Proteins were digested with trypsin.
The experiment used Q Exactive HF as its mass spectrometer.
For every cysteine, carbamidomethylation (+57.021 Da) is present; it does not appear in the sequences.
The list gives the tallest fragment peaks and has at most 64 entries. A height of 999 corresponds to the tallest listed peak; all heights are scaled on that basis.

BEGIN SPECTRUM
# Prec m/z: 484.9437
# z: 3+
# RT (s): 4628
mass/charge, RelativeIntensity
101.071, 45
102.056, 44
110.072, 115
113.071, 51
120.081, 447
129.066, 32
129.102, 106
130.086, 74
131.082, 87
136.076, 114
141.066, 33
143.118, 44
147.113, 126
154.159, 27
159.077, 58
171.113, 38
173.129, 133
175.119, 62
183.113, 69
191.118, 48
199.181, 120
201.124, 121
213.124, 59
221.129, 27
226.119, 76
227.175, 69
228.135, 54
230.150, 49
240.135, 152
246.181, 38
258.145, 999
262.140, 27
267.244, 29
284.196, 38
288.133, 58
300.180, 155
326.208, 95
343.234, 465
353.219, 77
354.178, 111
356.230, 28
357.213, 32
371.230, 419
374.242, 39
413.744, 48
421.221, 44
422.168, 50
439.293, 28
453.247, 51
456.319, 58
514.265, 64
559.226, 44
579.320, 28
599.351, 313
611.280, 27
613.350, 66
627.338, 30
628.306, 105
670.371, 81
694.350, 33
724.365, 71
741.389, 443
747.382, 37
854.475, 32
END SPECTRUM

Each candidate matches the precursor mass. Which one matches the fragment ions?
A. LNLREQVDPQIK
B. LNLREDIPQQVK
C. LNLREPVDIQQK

B; LNLREDIPQQVK. b and y ions that find a matching peak: 4 for A, 10 for B and 4 for C.

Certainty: almost certain, 99%
Annotation: 101.071 imm(Q), 102.056 imm(E), 129.102 y1-18, 130.086 y1-17, 147.113 y1, 228.135 b2, 246.181 y2, 300.180 y5^2+, 354.178 int. PQQ, 356.230 y3-18, 357.213 y3-17, 374.242 y3, 453.247 int. PQQV, 514.265 int. LRED, 599.351 y5, 613.350 y10^2+, 670.371 y11^2+, 724.365 b6-17, 741.389 b6, 854.475 b7